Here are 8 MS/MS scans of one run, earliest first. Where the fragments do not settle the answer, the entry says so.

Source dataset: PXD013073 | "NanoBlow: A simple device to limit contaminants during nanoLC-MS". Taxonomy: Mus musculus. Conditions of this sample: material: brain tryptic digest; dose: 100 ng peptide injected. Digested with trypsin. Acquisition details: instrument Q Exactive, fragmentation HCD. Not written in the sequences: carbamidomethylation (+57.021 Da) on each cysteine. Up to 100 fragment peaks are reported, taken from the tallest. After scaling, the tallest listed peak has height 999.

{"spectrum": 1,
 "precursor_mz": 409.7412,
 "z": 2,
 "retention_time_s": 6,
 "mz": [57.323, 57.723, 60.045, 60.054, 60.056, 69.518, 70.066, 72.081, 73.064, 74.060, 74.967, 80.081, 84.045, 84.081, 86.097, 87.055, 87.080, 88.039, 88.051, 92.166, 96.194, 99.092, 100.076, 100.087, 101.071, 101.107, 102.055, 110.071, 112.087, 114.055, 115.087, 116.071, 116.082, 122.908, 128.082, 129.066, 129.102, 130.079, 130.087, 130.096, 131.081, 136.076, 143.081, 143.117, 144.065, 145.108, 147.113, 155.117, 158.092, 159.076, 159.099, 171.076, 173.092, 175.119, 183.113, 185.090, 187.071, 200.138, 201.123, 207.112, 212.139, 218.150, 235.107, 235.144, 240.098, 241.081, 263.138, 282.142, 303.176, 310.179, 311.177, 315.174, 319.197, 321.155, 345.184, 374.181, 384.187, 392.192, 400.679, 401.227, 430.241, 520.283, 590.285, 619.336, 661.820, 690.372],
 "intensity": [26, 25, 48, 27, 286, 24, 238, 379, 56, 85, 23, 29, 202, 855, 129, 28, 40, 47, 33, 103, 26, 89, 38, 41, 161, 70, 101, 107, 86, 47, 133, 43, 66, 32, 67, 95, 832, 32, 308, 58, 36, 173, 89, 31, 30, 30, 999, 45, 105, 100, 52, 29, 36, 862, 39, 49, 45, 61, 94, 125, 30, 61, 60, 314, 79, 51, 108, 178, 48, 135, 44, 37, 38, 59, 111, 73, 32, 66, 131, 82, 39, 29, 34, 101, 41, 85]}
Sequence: KAVN(-nh3)LYK
ID confidence: less likely
Other contenders: KAKDQTK (less likely); KAAGTATAK (less likely)
What each peak is for the first candidate: {"V immonium": 72.08, "K-NH3 immonium": 84.08, "L/I immonium": 86.10, "a1": 101.11, "y1-H2O": 129.10, "y1-NH3": 130.09, "Y immonium": 136.08, "y1": 147.11, "b2-NH3": 183.11, "b2": 200.14, "y2": 310.18, "precursor-NH3 2+": 401.23, "y4": 520.28, "y5": 619.34, "y6": 690.37}

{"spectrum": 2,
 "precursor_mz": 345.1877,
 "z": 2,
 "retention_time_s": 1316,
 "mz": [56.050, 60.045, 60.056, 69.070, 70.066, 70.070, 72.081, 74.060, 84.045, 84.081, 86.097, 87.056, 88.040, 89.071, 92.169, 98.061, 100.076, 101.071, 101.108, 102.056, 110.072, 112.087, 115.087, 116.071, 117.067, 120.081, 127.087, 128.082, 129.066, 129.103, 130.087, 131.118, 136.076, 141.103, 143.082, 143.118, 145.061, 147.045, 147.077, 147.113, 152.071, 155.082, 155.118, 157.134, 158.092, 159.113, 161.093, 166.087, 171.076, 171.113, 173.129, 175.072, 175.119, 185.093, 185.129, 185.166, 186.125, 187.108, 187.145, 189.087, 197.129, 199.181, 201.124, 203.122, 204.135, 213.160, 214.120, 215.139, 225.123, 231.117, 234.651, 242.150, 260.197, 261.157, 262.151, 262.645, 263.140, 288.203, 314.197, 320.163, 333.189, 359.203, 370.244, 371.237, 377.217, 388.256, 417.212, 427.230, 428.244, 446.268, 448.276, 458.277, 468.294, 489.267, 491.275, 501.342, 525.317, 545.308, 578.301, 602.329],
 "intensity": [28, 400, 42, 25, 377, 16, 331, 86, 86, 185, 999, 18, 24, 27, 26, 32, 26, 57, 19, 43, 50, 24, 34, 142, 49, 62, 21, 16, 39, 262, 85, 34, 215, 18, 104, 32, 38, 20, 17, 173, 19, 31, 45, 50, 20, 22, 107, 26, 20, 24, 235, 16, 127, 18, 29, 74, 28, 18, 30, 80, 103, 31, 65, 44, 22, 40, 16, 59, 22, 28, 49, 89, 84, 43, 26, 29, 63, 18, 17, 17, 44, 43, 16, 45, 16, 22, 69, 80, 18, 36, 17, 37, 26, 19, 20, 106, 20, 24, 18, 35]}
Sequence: SGKPGPF
ID confidence: more likely than not
Other contenders: none close
What each peak is: {"a1": 60.05, "P immonium": 70.07, "K-NH3 immonium": 84.08, "K immonium": 101.11, "a2": 117.07, "F immonium": 120.08, "b2": 145.06, "y1": 166.09, "b5 2+": 214.12, "b6 2+": 262.65, "y2": 263.14, "y3": 320.16, "y4": 417.21, "b5": 427.23, "y5": 545.31, "y6": 602.33}

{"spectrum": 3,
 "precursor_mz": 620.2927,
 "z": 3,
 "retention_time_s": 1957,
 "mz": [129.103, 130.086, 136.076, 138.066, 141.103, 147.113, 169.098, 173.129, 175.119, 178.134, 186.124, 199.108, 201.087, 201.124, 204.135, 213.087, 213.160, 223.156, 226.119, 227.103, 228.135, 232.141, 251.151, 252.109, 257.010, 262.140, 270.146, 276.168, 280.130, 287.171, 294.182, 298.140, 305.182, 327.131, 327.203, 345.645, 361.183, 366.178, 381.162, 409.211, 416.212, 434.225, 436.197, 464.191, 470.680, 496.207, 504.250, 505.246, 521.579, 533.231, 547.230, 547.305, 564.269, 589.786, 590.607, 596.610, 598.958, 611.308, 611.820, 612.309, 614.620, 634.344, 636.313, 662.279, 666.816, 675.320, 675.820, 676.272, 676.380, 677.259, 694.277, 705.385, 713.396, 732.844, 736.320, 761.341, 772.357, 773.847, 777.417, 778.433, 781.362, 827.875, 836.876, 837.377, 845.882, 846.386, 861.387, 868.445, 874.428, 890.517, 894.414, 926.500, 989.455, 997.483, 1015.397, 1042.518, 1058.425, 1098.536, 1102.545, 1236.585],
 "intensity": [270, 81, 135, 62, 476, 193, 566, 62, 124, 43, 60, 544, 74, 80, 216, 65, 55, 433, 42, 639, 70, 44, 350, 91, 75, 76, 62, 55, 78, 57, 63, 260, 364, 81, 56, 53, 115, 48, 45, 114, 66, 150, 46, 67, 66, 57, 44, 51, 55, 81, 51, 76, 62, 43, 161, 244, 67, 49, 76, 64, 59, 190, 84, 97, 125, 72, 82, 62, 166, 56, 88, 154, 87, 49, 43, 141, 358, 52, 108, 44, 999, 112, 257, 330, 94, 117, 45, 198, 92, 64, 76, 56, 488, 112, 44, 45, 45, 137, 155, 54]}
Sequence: APEPN(deam)NHTEYASIETGK
ID confidence: more likely than not
Other contenders: APEPNN(deam)HTEYASIETGK (less likely)
What each peak is for the first candidate: {"y1-H2O": 129.10, "y1-NH3": 130.09, "Y immonium": 136.08, "a2": 141.10, "y1": 147.11, "b2": 169.10, "SI-CO internal": 173.13, "y2-H2O": 186.12, "PE-CO internal": 199.11, "SI internal": 201.12, "y2": 204.14, "PN(deam) internal": 213.09, "PE internal": 227.10, "NH internal": 252.11, "a3": 270.15, "b3-H2O": 280.13, "y3-H2O": 287.17, "b3": 298.14, "y3": 305.18, "PN(deam)N internal": 327.13, "b7 2+": 381.16, "y4-H2O": 416.21, "y4": 434.23, "PN(deam)NH internal": 464.19, "b9 2+": 496.21, "y5": 547.31, "y16 3+": 596.61, "precursor-NH3 3+": 614.62, "y6": 634.34, "y12-NH3 2+": 666.82, "y12 2+": 675.32, "y12 2+ isotope": 675.82, "PN(deam)NHTE internal": 694.28, "y7": 705.39, "y13 2+": 732.84, "y14-H2O 2+": 772.36, "y14 2+": 781.36, "y15-H2O 2+": 836.88, "y15-NH3 2+": 837.38, "y15 2+": 845.88, "y15 2+ isotope": 846.39, "y8": 868.45, "y16 2+": 894.41, "y9": 997.48, "y10": 1098.54}

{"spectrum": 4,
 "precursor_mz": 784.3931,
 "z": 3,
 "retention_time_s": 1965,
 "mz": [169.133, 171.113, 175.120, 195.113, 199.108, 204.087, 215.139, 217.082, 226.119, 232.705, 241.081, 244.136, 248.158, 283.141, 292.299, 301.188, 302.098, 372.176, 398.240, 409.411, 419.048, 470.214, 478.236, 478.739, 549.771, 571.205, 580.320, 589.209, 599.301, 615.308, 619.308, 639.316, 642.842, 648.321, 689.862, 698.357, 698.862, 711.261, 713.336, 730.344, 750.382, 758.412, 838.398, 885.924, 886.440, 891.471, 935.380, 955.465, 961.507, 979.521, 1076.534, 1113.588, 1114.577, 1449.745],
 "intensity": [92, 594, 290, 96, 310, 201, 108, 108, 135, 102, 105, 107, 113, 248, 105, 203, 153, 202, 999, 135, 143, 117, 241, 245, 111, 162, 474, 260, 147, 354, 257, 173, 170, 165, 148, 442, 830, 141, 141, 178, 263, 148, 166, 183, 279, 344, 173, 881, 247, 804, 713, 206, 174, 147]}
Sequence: TPPQRPPPQGGPGQPQGM(ox)QPPGK with an M+1 precursor
ID confidence: highly likely
Other contenders: none close
PTMs: oxidation on M18 | Chemical formula: C101H160N32O31S | Cleavages seen: 8 of 22 | Protein match: Synapsin-2 (Syn2, Q64332) | Protein positions: 449-471 | Organism: Mus musculus
What each peak is: {"a2": 171.11, "PP internal": 195.11, "b2": 199.11, "PQ internal": 226.12, "PQG internal": 283.14, "y3": 301.19, "y4": 398.24, "y9 2+": 478.24, "y9 2+ isotope": 478.74, "b5": 580.32, "y12 2+": 619.31, "b14 2+": 698.36, "b14 2+ isotope": 698.86, "y7-NH3": 713.34, "y7": 730.34, "y22 3+": 750.38, "y18 2+": 885.92, "y9-CH4SO": 891.47, "y9": 955.47, "y21 2+": 1076.53, "b11": 1113.59}

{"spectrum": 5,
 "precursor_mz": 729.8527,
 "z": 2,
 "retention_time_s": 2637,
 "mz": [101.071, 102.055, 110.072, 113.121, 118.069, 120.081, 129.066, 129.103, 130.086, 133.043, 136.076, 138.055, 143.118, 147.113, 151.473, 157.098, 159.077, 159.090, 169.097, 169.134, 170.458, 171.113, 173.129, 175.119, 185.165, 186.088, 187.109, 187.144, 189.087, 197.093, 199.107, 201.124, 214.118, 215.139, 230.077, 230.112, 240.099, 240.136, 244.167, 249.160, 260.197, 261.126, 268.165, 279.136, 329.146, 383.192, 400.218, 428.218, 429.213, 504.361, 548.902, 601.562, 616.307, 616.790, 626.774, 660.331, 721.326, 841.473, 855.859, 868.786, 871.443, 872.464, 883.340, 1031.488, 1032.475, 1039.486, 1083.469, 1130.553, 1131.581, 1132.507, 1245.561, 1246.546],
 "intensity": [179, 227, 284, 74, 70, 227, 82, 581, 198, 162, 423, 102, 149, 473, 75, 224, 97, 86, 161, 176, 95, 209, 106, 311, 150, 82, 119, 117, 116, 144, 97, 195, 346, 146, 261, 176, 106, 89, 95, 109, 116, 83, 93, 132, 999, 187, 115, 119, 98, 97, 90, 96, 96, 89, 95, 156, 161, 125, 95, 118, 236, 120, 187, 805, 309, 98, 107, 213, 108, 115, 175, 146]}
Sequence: VNDVCTN(-nh3)GQDLIK
ID confidence: about even
Other contenders: VNDVCTNGQ(-nh3)DLIK (less likely)
What each peak is for the first candidate: {"Q immonium": 101.07, "y1-H2O": 129.10, "y1-NH3": 130.09, "C(cam) immonium": 133.04, "y1": 147.11, "b2-NH3": 197.09, "b2": 214.12, "y2": 260.20, "b3": 329.15, "a4": 400.22, "b4": 428.22, "precursor-NH3 2+": 721.33, "y8": 871.44, "y9": 1031.49, "y10": 1130.55, "y11": 1245.56}

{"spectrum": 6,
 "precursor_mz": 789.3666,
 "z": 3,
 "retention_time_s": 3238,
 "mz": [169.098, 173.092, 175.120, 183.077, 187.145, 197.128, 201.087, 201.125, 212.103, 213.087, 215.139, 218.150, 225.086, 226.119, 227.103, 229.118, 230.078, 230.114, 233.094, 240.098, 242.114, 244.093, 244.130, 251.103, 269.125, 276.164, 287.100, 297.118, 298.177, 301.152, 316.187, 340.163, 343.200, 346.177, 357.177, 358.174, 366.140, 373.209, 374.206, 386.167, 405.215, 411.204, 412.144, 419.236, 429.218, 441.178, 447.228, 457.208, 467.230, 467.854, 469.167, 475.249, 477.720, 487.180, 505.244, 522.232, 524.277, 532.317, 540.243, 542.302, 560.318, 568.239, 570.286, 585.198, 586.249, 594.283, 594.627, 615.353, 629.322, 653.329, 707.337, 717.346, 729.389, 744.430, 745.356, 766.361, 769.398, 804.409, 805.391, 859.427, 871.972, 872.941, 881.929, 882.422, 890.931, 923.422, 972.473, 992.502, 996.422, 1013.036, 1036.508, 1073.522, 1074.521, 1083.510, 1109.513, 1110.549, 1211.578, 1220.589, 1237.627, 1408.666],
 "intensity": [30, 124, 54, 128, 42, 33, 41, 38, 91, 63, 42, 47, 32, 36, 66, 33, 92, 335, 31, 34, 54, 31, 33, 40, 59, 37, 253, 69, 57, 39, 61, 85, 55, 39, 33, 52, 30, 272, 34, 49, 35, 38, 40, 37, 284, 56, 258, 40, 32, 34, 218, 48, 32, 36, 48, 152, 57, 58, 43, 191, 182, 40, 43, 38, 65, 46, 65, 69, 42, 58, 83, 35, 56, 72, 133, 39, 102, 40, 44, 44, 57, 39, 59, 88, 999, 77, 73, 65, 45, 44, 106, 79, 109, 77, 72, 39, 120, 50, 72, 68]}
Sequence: EAGGN(deam)GVPGSSQLHSELPGSMPEK
ID confidence: highly likely
Other contenders: none close
PTMs: deamidation on N5 | Chemical formula: C98H156N28O38S | Cleavages seen: 7 of 23 | Protein match: Reticulon-3 (Rtn3, Q9ES97) | Protein positions: 410-433 | Organism: Mus musculus
What each peak is: {"a2": 173.09, "b2-H2O": 183.08, "b2": 201.09, "GGN(deam) internal": 230.08, "a3": 230.11, "b3-H2O": 240.10, "PGS internal": 242.11, "GGN(deam)G internal": 287.10, "b4-H2O": 297.12, "y3": 373.21, "b5-H2O": 412.14, "PGSSQ internal": 457.21, "b6-H2O": 469.17, "b6": 487.18, "b7-H2O": 568.24, "PGSSQL internal": 570.29, "b7": 586.25, "y7": 745.36, "y15-NH3 2+": 805.39, "y17-H2O 2+": 881.93, "y17-NH3 2+": 882.42, "y17 2+": 890.93, "b20-NH3 2+": 923.42, "y10": 1074.52, "y22 2+": 1083.51, "y11": 1211.58}

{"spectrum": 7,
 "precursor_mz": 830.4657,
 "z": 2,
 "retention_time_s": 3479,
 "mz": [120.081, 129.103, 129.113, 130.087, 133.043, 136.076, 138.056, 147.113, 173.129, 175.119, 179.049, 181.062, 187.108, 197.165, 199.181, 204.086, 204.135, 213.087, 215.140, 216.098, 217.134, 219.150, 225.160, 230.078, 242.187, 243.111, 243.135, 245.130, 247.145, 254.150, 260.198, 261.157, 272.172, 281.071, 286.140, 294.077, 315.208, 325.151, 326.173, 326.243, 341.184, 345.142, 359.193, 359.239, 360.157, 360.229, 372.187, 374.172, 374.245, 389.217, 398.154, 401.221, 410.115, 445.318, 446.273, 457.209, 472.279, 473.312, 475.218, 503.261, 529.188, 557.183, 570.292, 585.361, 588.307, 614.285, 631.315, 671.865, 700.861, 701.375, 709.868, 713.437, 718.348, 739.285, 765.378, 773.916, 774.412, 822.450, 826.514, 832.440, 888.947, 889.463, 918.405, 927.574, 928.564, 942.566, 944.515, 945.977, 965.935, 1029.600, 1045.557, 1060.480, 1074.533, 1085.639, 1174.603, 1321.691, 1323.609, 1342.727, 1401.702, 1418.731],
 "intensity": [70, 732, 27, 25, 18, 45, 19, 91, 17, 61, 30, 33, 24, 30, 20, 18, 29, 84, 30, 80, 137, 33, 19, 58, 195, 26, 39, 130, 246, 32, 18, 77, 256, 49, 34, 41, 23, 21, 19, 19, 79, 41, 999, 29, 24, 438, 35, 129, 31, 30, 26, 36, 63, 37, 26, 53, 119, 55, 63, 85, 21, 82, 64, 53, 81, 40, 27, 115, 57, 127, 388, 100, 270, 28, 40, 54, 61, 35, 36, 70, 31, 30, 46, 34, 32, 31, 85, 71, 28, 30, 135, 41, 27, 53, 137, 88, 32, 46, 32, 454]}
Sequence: LKPFETLLSQNQGGK
ID confidence: almost certain
Other contenders: none close
PTMs: none | Chemical formula: C74H122N20O23 | Cleavages seen: 13 of 14
What each peak is: {"F immonium": 120.08, "y1-H2O": 129.10, "y1-NH3": 130.09, "y1": 147.11, "y2-NH3": 187.11, "y2": 204.14, "b2-NH3": 225.16, "b2": 242.19, "QGG internal": 243.11, "y3": 261.16, "y4-NH3": 372.19, "PFE internal": 374.17, "y4": 389.22, "PFET internal": 475.22, "y5": 503.26, "PFETL internal": 588.31, "y6-NH3": 614.29, "y6": 631.32, "y13-H2O 2+": 700.86, "y13 2+": 709.87, "y7": 718.35, "y14 2+": 773.92, "y14 2+ isotope": 774.41, "b8": 942.57, "y9": 944.52, "b9": 1029.60, "y10": 1045.56, "y11": 1174.60, "y12": 1321.69, "y13-NH3": 1401.70, "y13": 1418.73}

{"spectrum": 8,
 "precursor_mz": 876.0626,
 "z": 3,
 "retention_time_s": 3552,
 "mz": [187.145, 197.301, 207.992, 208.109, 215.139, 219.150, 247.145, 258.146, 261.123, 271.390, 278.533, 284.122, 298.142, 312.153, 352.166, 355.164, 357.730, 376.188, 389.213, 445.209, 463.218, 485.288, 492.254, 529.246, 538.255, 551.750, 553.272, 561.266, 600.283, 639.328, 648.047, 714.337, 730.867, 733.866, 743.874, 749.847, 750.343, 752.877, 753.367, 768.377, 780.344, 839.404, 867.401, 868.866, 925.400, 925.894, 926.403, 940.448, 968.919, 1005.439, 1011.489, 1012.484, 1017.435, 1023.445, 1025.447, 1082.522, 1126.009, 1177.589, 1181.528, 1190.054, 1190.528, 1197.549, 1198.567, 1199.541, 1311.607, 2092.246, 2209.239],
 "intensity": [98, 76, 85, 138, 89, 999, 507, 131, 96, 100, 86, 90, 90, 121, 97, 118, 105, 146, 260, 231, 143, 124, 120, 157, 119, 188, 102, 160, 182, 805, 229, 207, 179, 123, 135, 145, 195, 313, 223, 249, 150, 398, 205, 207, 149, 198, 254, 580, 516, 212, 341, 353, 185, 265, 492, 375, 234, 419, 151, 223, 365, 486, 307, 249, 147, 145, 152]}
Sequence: FVESILSNN(deam)TTDDHCQEFVNQK
ID confidence: less likely
Other contenders: FVESILSNNTTDDHCQ(deam)EFVNQK (less likely); FVESILSNNTTDDHCQEFVNQK with an M+1 precursor (less likely)
What each peak is for the first candidate: {"a2": 219.15, "b2": 247.15, "y2-NH3": 258.15, "b3": 376.19, "y3": 389.21, "b4-H2O": 445.21, "b4": 463.22, "y14 2+": 868.87, "y15 2+": 925.89, "y15 2+ isotope": 926.40, "y17-NH3 2+": 1017.44, "y19 2+": 1126.01, "y20-H2O 2+": 1181.53, "y20 2+": 1190.53}